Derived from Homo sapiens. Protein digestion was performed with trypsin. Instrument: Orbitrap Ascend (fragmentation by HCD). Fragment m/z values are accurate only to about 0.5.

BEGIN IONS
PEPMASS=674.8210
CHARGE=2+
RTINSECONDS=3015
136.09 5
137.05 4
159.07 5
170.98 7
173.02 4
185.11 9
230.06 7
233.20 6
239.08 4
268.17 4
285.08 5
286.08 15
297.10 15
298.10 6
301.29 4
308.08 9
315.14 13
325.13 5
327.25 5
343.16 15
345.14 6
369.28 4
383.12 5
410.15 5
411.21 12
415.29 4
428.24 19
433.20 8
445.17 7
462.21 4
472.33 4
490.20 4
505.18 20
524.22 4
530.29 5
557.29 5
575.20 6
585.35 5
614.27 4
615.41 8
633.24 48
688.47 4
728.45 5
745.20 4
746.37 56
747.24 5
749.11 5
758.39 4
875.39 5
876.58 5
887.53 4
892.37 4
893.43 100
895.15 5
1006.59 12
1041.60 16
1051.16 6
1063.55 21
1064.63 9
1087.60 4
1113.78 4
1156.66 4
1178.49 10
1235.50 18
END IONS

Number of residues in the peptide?
11 residues in total.

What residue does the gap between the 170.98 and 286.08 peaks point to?
Spacing 115.10 -> aspartate (D), residue mass 115.03.

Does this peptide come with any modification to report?
Yes, carbamidomethylation on C9, carbamidomethylation on C10 and a heavy SILAC label on R11.

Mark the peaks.
170.98 is b2 | 185.11 is y1 | 268.17 is b3-H2O | 286.08 is b3 | 315.14 is a4 | 325.13 is b4-H2O | 343.16 is b4 | 345.14 is y2 | 428.24 is a5 | 505.18 is y3 | 585.35 is b6-H2O | 633.24 is y4 | 688.47 is a7 | 746.37 is y5 | 747.24 is y5 isotope | 875.39 is y6-H2O | 893.43 is y6 | 1006.59 is y7 | 1063.55 is y8 | 1064.63 is y8 isotope | 1178.49 is y9 | 1235.50 is y10

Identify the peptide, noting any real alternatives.
LGDGLFLQC[Carbamidomethyl]C[Carbamidomethyl]R[Label:13C(6)15N(4)]
Estimated confidence: confident
Not ruled out: none found

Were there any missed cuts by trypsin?
None were missed.

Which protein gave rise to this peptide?
Isocitrate dehydrogenase [NAD] subunit gamma, mitochondrial (IDH3G, P51553), residues 227 to 237.